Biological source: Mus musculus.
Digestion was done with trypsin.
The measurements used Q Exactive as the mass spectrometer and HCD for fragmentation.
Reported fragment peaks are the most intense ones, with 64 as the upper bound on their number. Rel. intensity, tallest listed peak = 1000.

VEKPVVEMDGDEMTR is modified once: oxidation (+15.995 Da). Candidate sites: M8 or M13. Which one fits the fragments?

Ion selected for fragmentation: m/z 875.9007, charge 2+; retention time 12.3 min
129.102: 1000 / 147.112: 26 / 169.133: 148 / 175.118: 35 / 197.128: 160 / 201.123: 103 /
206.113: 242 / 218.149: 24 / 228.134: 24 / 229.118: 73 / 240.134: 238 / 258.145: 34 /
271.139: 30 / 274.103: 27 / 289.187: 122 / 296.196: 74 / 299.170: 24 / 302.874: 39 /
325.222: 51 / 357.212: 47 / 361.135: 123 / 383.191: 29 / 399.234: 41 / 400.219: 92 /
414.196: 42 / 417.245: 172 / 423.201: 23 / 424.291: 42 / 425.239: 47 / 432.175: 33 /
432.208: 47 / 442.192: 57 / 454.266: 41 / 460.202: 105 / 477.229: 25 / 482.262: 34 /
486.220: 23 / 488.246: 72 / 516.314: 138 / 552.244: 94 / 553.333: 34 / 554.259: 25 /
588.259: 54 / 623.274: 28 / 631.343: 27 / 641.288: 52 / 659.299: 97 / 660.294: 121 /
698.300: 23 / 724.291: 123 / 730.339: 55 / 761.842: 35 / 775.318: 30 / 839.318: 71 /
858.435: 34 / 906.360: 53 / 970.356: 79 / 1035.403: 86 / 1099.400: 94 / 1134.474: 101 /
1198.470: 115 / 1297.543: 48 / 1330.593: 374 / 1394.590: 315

Answer: M13 (VEKPVVEMDGDEM(ox)TR). Localization to M13 is in line with y4+ at 552.244, y6+ at 724.291 and y7+ at 839.318; localization to M8 is not.

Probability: 99%
Ion assignments:
| m/z | ion |
|---|---|
| 175.118 | y1+ |
| 423.201 | y3+ |
| 552.244 | y4+ |
| 724.291 | y6+ |
| 839.318 | y7+ |
| 970.356 | y8+ |
| 1099.400 | y9+ |
| 1198.470 | y10+ |
| 1297.543 | y11+ |
| 1394.590 | y12+ |
| 761.842 | y13++ |
| 229.118 | b2+ |
| 357.212 | b3+ |
| 454.266 | b4+ |
| 553.333 | b5+ |
| 488.246 | y4-CH4SO+ |
| 660.294 | y6-CH4SO+ |
| 775.318 | y7-CH4SO+ |
| 906.360 | y8-CH4SO+ |
| 1035.403 | y9-CH4SO+ |
| 1134.474 | y10-CH4SO+ |
| 1330.593 | y12-CH4SO+ |
| 201.123 | a2+ |
| 296.196 | int. PVV |
| 325.222 | int. KPV |
| 424.291 | int. KPVV |
| 425.239 | int. PVVE |